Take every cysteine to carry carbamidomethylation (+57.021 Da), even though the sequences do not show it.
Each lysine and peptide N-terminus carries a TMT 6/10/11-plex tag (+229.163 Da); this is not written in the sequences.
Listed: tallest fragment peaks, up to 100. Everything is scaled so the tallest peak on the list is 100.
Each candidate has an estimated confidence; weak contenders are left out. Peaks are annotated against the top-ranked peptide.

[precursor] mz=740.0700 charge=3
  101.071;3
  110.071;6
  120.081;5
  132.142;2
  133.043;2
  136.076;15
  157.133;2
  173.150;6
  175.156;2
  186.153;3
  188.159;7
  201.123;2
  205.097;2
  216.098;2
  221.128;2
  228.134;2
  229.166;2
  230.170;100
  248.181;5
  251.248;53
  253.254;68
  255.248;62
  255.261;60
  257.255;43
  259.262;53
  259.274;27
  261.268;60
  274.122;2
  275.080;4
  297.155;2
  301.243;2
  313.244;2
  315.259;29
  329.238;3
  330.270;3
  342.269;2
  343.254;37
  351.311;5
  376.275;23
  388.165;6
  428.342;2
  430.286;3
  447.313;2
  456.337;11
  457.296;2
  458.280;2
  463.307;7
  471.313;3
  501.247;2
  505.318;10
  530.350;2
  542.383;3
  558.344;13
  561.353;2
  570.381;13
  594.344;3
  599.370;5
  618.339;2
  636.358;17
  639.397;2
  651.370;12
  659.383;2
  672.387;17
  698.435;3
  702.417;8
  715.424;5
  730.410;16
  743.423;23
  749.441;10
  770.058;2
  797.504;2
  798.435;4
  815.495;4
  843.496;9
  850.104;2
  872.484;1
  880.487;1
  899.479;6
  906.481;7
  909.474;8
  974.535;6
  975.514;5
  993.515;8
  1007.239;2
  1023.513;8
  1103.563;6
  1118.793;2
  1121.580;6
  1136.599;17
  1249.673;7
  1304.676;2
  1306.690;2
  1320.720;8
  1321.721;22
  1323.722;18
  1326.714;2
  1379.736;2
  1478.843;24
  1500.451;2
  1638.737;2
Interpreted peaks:
376.28 → y1
463.31 → y2
594.34 → y3
651.37 → y4
798.44 → y5
899.48 → y6
329.24 → b1
430.29 → b2
558.34 → b3
672.39 → b4
743.42 → b5
906.48 → b6
993.52 → b7
1121.58 → b8
975.51 → b7-H2O
1103.56 → b8-H2O
301.24 → a1
530.35 → a3
715.42 → a5
101.07 → imm Q
120.08 → imm F
136.08 → imm Y
230.17 → cleaved tag
Proposed sequence: VTQNAYSQVVTFGMSK [high, 99%]
Modifications: only the fixed ones
Chemical formula: C93[13C]8H162N22[15N]2O29S
Calculated monoisotopic mass: 2217.1869 Da
Precursor error: +0.6 ppm
Share of listed intensity explained: 25%
Backbone bonds with an ion: 14 of 15
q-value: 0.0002
Organism: Mytilus galloprovincialis
Measured neutral mass: 2217.188 Da
Order taken from the database: none
Probable second peptide in the scan: ILNCLMEK (2+), giving b2 456.34, y2 505.32, b3 570.38, y3 636.36, b4 730.41, y4 749.44, b5 843.50, y5 909.47, b6 974.54, y6 1023.51, y7 1136.60

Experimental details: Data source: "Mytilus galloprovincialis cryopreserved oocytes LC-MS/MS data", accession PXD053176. Source species: Mytilus galloprovincialis. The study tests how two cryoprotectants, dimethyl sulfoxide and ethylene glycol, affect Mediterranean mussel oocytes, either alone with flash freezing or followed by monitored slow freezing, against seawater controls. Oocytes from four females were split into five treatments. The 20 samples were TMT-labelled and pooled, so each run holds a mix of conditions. Sample conditions: material: oocytes; multiplexed conditions: seawater control, DMSO 1.5 M, ethylene glycol 1.5 M, each cryoprotectant with flash freezing or monitored slow freezing; fraction: 7. The proteins underwent trypsin digestion. Instrument = LTQ Orbitrap Elite.